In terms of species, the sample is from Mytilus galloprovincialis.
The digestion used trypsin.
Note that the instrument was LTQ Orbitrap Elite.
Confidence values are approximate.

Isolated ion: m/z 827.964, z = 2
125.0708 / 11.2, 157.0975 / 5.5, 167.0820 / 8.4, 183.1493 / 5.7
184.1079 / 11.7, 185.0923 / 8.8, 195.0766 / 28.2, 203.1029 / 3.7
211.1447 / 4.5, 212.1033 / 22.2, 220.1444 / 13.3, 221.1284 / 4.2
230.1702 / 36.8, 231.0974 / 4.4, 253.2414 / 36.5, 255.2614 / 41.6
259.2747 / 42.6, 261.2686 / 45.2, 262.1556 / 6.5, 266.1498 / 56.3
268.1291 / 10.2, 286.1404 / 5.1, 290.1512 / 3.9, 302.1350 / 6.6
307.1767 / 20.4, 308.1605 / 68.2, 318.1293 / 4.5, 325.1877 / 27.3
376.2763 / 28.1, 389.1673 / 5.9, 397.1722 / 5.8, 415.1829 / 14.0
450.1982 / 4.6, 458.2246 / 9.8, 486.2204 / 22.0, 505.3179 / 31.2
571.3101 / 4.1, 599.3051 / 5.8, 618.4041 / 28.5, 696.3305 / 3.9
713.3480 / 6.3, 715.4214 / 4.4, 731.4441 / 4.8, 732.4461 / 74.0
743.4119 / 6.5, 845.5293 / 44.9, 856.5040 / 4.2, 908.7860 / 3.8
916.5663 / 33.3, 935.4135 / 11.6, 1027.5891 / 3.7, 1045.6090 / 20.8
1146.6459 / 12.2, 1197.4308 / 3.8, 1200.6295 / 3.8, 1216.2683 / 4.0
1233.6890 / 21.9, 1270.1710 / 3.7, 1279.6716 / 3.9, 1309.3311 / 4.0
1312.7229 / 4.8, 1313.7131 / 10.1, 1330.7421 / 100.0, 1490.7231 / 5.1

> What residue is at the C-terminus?
It is lysine (K).

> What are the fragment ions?
y1 = 376.2763; y2 = 505.3179; y3 = 618.4041; y4 = 732.4461; y5 = 845.5293; y6 = 916.5663; y7 = 1045.6090; y9 = 1233.6890; y10 = 1330.7421; b2 = 212.1033; b3 = 325.1877; y4-NH3 = 715.4214; y10-H2O = 1312.7229; y10-NH3 = 1313.7131; b2-NH3 = 195.0766; b3-H2O = 307.1767; b3-NH3 = 308.1605; a2 = 184.1079; internal PS-CO = 157.0975; internal PS-H2O = 167.0820; internal PL-CO = 183.1493; internal PS = 185.0923; internal TE-CO = 203.1029; internal PL = 211.1447; internal TE = 231.0974; internal PST-H2O = 268.1291; internal PST = 286.1404; internal TEA = 302.1350; internal STE = 318.1293; internal STEA = 389.1673; internal PSTE = 415.1829; internal PSTEA = 486.2204; internal PSTEAI = 599.3051; cleaved tag = 230.1702

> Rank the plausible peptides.
NPLPSTEAINLEK[TMT6plex] (confidence 99%)

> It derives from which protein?
Thymosin beta (MGAL_10B004180, A0A8B6DFA7), residues 149 to 161; the same sequence is also encoded elsewhere (other genes: 1).